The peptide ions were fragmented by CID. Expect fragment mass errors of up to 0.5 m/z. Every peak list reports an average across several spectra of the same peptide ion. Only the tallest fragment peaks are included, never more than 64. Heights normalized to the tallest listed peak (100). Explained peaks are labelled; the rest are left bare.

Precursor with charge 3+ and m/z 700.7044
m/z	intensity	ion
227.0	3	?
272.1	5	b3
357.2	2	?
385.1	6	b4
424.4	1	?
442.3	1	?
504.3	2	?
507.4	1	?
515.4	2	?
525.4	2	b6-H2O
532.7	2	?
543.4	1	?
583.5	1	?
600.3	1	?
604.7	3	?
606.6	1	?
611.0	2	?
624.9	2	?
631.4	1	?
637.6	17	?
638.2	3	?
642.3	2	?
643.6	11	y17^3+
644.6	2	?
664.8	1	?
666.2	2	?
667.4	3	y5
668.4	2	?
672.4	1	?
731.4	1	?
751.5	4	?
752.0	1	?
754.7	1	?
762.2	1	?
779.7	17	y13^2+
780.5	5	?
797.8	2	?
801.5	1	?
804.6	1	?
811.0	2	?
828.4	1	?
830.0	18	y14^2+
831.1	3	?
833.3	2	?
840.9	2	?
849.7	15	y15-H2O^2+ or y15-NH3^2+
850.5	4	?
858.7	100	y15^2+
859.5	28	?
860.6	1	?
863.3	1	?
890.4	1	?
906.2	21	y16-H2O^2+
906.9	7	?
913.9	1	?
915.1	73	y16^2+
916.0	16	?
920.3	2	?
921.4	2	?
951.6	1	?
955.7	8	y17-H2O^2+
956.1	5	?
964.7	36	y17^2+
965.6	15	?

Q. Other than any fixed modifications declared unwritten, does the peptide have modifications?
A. No, nothing to report.

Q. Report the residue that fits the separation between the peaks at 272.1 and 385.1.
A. Observed difference: 113.0. Matching residue: leucine or isoleucine (L/I). Residue mass: 113.1.

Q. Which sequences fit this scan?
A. TAVLGTGMSAFIFHYPFLK
Assignment confidence: almost certain

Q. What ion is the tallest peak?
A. For m/z 858.7, the assignment is y15^2+: the last 15 residues (GTGMSAFIFHYPFLK), charge 2+.

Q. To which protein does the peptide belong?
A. Uncharacterized oxidoreductase C26H5.09c (SPAC26H5.09c, O13991), residues 6 to 24.

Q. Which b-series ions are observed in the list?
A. b3 and b4.